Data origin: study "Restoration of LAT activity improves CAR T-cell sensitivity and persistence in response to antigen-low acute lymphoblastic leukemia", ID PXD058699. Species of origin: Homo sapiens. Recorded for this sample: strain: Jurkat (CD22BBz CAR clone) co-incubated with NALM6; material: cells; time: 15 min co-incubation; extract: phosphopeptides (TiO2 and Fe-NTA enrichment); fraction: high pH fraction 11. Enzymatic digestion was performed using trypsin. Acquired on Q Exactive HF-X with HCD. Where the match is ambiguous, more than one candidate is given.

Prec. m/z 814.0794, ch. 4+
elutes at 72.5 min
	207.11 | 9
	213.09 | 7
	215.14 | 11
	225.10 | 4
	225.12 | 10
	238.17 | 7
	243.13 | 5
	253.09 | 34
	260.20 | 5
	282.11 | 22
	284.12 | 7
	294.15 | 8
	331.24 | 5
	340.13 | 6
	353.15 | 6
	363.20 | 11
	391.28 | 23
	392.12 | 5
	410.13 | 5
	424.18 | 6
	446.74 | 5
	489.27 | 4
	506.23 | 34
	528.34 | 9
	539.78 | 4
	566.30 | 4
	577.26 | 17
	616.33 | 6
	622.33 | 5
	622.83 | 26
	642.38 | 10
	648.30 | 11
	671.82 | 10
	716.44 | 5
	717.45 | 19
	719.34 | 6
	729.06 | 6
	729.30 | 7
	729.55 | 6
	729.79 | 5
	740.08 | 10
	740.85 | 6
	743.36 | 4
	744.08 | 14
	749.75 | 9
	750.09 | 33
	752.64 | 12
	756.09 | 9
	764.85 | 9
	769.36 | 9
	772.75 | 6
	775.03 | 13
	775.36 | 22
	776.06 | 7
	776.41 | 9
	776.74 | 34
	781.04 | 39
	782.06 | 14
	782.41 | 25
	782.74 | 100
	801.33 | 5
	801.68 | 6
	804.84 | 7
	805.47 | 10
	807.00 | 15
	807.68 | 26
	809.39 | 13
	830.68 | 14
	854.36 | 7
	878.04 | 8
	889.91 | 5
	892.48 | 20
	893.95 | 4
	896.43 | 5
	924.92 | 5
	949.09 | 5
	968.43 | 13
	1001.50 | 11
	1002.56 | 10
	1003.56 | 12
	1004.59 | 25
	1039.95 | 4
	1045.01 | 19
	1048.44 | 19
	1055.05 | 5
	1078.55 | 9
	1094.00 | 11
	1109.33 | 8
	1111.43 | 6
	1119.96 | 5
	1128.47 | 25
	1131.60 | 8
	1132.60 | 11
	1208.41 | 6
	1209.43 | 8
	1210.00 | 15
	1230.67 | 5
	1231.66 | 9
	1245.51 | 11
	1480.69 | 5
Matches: {"ELS[+79.9663]PDAAAYC[+57.0215]C[+57.0215]SAC[+57.0215]HGDETWSYNHPIR[+6.0201]": "99%"}
PTMs: phosphorylation on S3, carbamidomethylation on C10, carbamidomethylation on C11, carbamidomethylation on C14 and a heavy SILAC label on R27
Elemental formula: C127[13C]6H192N39O49PS3
Calculated mass: 3252.2832 Da
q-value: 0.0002
Organism: Homo sapiens
Fragment matches: y3 = 391.28; y4 = 528.34; y5 = 642.38; y7 = 892.48; y7++ = 446.74; y8 = 1078.55; y8++ = 539.78; y12 = 1480.69; y12++ = 740.85; y13++ = 809.39; y15++ = 924.92; y16++ = 968.43; y17++ = 1048.44; y18++ = 1128.47; y18+++ = 752.64; y19++ = 1210.00; y19+++ = 807.00; y20++ = 1245.51; y20+++ = 830.68; y21+++ = 854.36; y22+++ = 878.04; b2 = 243.13; b3 = 410.13; y18-NH3++ = 1119.96; b2-H2O = 225.12; b3-H2O = 392.12; a2 = 215.14; internal PDA = 284.12